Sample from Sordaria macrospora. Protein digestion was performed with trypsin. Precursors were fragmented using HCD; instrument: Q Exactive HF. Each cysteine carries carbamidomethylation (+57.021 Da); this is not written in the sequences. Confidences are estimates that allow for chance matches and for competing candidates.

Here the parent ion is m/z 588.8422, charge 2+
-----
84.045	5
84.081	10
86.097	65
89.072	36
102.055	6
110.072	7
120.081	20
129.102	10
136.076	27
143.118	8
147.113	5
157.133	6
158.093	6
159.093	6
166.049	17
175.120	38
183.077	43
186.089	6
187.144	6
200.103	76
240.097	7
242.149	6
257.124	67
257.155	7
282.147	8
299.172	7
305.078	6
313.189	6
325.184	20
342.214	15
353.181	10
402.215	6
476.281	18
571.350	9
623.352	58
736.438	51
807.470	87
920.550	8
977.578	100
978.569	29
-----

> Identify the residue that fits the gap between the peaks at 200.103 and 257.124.
The distance between the peaks is 57.021, which fits the residue mass of glycine (G), 57.021.

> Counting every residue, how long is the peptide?
11 residues.

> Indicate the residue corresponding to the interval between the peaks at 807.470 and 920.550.
The two peaks differ by 113.080; this matches leucine or isoleucine (L/I), residue mass 113.084.

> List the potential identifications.
AQGLAIFTTVR (prob. 99%)

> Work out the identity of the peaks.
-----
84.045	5 immonium Q-17
84.081	10 ?
86.097	65 immonium L/I
89.072	36 ?
102.055	6 ?
110.072	7 ?
120.081	20 immonium F
129.102	10 ?
136.076	27 ?
143.118	8 ?
147.113	5 ?
157.133	6 ?
158.093	6 y1-17
159.093	6 ?
166.049	17 ?
175.120	38 y1
183.077	43 b2-17
186.089	6 internal-QG
187.144	6 ?
200.103	76 b2
240.097	7 b3-17
242.149	6 internal-GLA
257.124	67 b3
257.155	7 ?
282.147	8 ?
299.172	7 internal-QGL
305.078	6 ?
313.189	6 ?
325.184	20 ?
342.214	15 ?
353.181	10 b4-17
402.215	6 ?
476.281	18 y4
571.350	9 ?
623.352	58 y5
736.438	51 y6
807.470	87 y7
920.550	8 y8
977.578	100 y9
978.569	29 ?
-----

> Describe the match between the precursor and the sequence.
+3.0 ppm, based on a calculated m/z of 588.8404.